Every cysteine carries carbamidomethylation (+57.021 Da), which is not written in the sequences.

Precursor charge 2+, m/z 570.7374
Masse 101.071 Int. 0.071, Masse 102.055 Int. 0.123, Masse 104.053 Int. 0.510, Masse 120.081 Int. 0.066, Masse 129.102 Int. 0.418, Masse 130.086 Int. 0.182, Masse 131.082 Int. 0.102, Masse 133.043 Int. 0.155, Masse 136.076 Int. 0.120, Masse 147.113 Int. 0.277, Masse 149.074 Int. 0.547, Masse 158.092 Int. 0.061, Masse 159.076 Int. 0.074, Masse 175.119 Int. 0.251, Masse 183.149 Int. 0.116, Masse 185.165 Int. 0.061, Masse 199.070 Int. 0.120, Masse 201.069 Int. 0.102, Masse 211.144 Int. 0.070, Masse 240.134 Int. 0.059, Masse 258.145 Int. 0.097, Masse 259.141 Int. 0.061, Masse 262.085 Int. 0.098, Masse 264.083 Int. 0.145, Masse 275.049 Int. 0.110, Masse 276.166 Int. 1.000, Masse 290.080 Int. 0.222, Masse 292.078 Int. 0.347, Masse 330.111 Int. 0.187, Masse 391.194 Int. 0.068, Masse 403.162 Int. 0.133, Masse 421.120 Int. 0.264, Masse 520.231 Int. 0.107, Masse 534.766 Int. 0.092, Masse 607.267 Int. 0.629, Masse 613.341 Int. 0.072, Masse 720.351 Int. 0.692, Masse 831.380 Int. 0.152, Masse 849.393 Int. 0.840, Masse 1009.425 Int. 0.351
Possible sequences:
* MCELSEDTR: confident
Modified residues: only the fixed ones
Elemental formula: C43H73N13O19S2
Calculated mass: 1139.4587 Da
Error: +1.3 ppm
Intensity explained: 68%
Bond coverage: 8 of 8
Protein match: Spermatogenesis-associated protein 6 (SPATA6, Q9NWH7)
Peak assignments:
Masse 101.071 Int. 0.071 unknown, Masse 102.055 Int. 0.123 imm. E, Masse 104.053 Int. 0.510 imm. M, Masse 120.081 Int. 0.066 unknown, Masse 129.102 Int. 0.418 unknown, Masse 130.086 Int. 0.182 unknown, Masse 131.082 Int. 0.102 unknown, Masse 133.043 Int. 0.155 imm. C(cam), Masse 136.076 Int. 0.120 unknown, Masse 147.113 Int. 0.277 unknown, Masse 149.074 Int. 0.547 unknown, Masse 158.092 Int. 0.061 y1-NH3+, Masse 159.076 Int. 0.074 unknown, Masse 175.119 Int. 0.251 y1+, Masse 183.149 Int. 0.116 unknown, Masse 185.165 Int. 0.061 unknown, Masse 199.070 Int. 0.120 unknown, Masse 201.069 Int. 0.102 unknown, Masse 211.144 Int. 0.070 unknown, Masse 240.134 Int. 0.059 unknown, Masse 258.145 Int. 0.097 unknown, Masse 259.141 Int. 0.061 y2-NH3+, Masse 262.085 Int. 0.098 int CE-CO, Masse 264.083 Int. 0.145 a2+, Masse 275.049 Int. 0.110 unknown, Masse 276.166 Int. 1.000 y2+, Masse 290.080 Int. 0.222 int CE, Masse 292.078 Int. 0.347 b2+, Masse 330.111 Int. 0.187 unknown, Masse 391.194 Int. 0.068 y3+, Masse 403.162 Int. 0.133 int CEL, Masse 421.120 Int. 0.264 b3+, Masse 520.231 Int. 0.107 y4+, Masse 534.766 Int. 0.092 unknown, Masse 607.267 Int. 0.629 y5+, Masse 613.341 Int. 0.072 unknown, Masse 720.351 Int. 0.692 y6+, Masse 831.380 Int. 0.152 y7-H2O+, Masse 849.393 Int. 0.840 y7+, Masse 1009.425 Int. 0.351 y8+

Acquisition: The biological source of the sample is Homo sapiens. Proteolytic enzyme: trypsin. The method of fragmentation was HCD.